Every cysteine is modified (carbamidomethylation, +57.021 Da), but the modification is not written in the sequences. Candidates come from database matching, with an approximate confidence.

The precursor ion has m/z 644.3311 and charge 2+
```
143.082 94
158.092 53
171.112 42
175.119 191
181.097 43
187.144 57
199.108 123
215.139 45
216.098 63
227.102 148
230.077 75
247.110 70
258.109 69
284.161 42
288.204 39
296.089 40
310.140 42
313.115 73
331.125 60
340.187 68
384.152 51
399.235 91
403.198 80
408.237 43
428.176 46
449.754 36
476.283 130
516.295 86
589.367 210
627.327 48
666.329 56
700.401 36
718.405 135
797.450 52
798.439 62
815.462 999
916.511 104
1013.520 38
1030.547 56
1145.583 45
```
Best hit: AADNTPELSTLR
P(correct): 0.99
Runners-up: none found
Explained intensity: 84% | Backbone bonds with an ion: 9 of 11 | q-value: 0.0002 | Taxon: Madurella mycetomatis | Neutral mass: 1286.648 Da | Stretches of unproven order: S9-T10
Assigned peaks:
m/z 143.082: b2
m/z 158.092: y1-NH3
m/z 171.112: internal-TP-CO
m/z 175.119: y1
m/z 181.097: internal-TP-H2O
m/z 187.144: internal-TL-CO
m/z 199.108: internal-TP
m/z 215.139: internal-TL
m/z 216.098: internal-NT
m/z 227.102: internal-PE
m/z 230.077: internal-DN
m/z 258.109: b3
m/z 288.204: y2
m/z 313.115: internal-DNT-H2O
m/z 331.125: internal-DNT
m/z 340.187: internal-PEL
m/z 408.237: y7++
m/z 428.176: internal-DNTP
m/z 449.754: y8-H2O++
m/z 476.283: y4
m/z 589.367: y5
m/z 700.401: y6-H2O
m/z 718.405: y6
m/z 797.450: y7-H2O
m/z 798.439: y7-NH3
m/z 815.462: y7
m/z 916.511: y8
m/z 1013.520: y9-NH3
m/z 1030.547: y9
m/z 1145.583: y10

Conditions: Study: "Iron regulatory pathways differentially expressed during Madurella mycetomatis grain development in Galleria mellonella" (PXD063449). Origin (species): Madurella mycetomatis. Sample conditions: strain: MM55; material: mycelia; treatment: iron limitation; time: 7 days; medium: iron-deplete yeast nitrogen base with glucose and glutamine, pH 6.5; extract: SDS lysate, FASP tryptic digest. The protease here was trypsin. Instrument = Q Exactive; fragmentation = HCD.